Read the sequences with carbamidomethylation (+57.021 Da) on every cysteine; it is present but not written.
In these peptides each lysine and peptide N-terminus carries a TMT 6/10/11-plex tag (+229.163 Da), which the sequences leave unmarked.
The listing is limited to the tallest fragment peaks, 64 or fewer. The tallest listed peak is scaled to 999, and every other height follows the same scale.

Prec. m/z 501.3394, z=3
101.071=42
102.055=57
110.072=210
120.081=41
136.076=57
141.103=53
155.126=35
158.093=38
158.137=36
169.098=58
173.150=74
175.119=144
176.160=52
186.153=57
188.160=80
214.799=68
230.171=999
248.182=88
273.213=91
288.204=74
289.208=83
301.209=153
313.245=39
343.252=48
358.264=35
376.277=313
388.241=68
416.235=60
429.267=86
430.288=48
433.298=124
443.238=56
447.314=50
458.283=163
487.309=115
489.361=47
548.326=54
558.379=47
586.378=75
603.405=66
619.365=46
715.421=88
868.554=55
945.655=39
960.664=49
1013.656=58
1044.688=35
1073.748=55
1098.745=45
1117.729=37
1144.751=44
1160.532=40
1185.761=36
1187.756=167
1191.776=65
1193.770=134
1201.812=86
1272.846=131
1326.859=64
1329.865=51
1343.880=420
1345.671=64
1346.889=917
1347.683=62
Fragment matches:
- 376.277: y1 +K
- 489.361: y2 +L
- 603.405: y3 +N
- 1073.748: y5 +KL
- 429.267: b2 +QA
- 1013.656: b5 +KLN
- 358.264: y1-H2O
- 586.378: y3-NH3
- 101.071: Q immonium
- 230.171: intact tag
Match: QAKLNLK (confidence 90%)
Intensity explained: 26%
Measured neutral mass: 1500.996 Da

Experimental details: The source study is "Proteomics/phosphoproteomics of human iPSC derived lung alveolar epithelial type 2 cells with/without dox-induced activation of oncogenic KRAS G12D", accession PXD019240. Organism(s): Homo sapiens. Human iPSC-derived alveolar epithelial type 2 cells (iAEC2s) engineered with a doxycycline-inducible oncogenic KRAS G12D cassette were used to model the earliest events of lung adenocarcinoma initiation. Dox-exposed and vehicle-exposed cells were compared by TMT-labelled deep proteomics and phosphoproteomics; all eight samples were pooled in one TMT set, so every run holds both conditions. Recorded for this sample: strain: iPSC line with NKX2-1 GFP and SFTPC tdTomato reporters; material: iPSC-derived alveolar epithelial type 2 cells; genotype: doxycycline-inducible KRAS G12D in AAVS1; extract: whole proteome; tmt mix: doxycycline vs vehicle. Protease: trypsin. Tandem mass spectra were obtained on Q Exactive HF-X. Fragment peaks have been charge-reduced to 1+ wherever their charge could be determined.